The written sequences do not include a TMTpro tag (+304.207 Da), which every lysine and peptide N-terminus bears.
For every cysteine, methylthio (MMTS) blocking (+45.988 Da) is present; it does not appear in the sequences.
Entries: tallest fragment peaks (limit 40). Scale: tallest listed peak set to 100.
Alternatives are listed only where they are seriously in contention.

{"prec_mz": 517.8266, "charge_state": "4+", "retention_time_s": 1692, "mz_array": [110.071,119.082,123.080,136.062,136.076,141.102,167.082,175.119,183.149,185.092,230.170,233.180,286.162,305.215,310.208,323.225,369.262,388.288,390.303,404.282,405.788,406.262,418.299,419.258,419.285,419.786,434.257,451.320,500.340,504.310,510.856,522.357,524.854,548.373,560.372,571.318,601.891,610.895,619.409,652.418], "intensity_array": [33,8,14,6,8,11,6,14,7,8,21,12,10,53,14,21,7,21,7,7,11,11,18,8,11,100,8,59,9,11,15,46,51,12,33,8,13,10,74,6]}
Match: TKPLATTQPAK (confidence 99%)
Modifications: only the fixed ones
Molecular formula: C75[13C]21H165N17[15N]6O25
Precursor mass error: -4.9 ppm
Intensity explained: 59%
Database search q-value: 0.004
Protein match: Microtubule-associated protein 4 (MAP4, P27816)
Position in protein: 701-711
Organism: Homo sapiens
Ions assigned:
- 451.320: y1
- 522.357: y2
- 619.409: y3
- 310.208: y3++
- 406.262: b1
- 419.786: b2++
- 524.854: b4++
- 560.372: b5++
- 610.895: b6++
- 601.891: b6-H2O++
- 652.418: b7-H2O++
- 305.215: tag ion

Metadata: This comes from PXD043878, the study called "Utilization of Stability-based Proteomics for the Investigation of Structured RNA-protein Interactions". The analysed material came from Homo sapiens. The sample: strain: LNCaP; material: nuclear lysate. The peptides result from digestion with trypsin. The fragmentation method was HCD, and the measurements were made on Orbitrap Exploris 480.